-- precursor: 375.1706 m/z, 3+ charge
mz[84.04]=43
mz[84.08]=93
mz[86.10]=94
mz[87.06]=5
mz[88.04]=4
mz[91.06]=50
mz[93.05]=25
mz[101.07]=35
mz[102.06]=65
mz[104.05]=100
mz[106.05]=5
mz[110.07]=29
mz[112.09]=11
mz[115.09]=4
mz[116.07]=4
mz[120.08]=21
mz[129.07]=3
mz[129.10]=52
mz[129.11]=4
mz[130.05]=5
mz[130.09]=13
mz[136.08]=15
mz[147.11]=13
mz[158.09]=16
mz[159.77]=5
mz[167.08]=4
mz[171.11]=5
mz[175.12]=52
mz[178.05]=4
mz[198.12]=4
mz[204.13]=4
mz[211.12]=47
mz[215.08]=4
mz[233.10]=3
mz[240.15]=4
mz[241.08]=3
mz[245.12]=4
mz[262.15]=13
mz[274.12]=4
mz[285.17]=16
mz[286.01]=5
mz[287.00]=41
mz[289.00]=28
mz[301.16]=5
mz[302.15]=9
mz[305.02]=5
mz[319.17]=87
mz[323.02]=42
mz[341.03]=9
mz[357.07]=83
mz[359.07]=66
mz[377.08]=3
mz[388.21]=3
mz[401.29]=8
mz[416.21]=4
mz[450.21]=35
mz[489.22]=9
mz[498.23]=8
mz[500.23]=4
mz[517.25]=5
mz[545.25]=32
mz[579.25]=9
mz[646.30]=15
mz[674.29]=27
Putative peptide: (+57.02)-ARMEEMGSR - 50% or ARM(+57.02)EEMGSR - 15% or anything else - 35%
The site of the modification is ambiguous.
Measured neutral mass: 1122.490 Da
Peak assignments (first sequence): 175.12: y1, 262.15: y2, 319.17: y3, 450.21: y4, 579.25: y5, 498.23: y8^2, 129.07: b1, 285.17: b2, 416.21: b3, 545.25: b4, 674.29: b5, 158.09: y1-NH3, 245.12: y2-NH3, 301.16: y3-H2O, 302.15: y3-NH3, 489.22: y8-H2O^2, 101.07: a1, 388.21: a3, 517.25: a4, 646.30: a5, 84.04: E-H2O immonium, 102.06: E immonium, 104.05: M immonium, 112.09: R-NH3 immonium

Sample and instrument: The sample analysed here came from Homo sapiens. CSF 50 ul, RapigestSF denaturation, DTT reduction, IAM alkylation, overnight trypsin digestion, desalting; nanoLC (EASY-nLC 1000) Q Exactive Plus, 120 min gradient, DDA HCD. Sample details: material: cerebrospinal fluid. Cleaved with trypsin. Charge deconvolution was applied to those fragments whose charge was readable.